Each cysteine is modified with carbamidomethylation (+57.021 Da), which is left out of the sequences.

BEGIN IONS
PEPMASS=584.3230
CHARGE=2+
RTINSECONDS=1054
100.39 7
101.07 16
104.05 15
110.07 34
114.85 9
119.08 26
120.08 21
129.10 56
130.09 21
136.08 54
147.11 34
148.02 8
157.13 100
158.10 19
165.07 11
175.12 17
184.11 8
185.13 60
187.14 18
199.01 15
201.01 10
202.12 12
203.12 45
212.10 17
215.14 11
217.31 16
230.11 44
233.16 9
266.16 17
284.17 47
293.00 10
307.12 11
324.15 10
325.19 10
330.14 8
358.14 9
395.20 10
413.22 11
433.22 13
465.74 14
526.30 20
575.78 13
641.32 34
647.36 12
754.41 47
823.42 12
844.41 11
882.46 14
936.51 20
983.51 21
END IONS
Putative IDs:
* ALTQLDIEHK - 99%
Formula: C51H86N14O17
Explained intensity: 60%
Source protein: SRP19 protein (H312_02015, A0A059F0C7)
Position in protein: 42-51
Neutral mass: 1166.631 Da
Residues the ladder does not order: A1-L2
Peaks accounted for: 101.07 imm. Q; 110.07 imm. H; 129.10 y1-18; 130.09 y1-17; 147.11 y1; 157.13 a2; 185.13 b2; 187.14 int. LT-28; 202.12 int. TQ-28; 212.10 int. TQ-18; 215.14 int. LT; 230.11 int. TQ; 266.16 y2-18; 284.17 y2; 395.20 y3-18; 413.22 y3; 433.22 y7-17^2; 526.30 y4; 641.32 y5; 754.41 y6; 882.46 y7; 983.51 y8

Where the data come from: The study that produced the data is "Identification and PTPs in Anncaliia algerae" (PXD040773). Sampled organism(s): Anncaliia algerae. Spores germinated 2 h at 20 °C; polar tubes sonicated and purified by centrifugation; proteins extracted (total SDS/DTT, SDS, or sequential SDS then DTT), trypsin digested; nano-LC C18, Q Exactive HF-X, data-dependent acquisition, Mascot search. Recorded for this sample: material: purified polar tubes from germinated spores; extract: 2.5% SDS extract. Enzyme used for proteolysis: trypsin. The fragmentation method was HCD.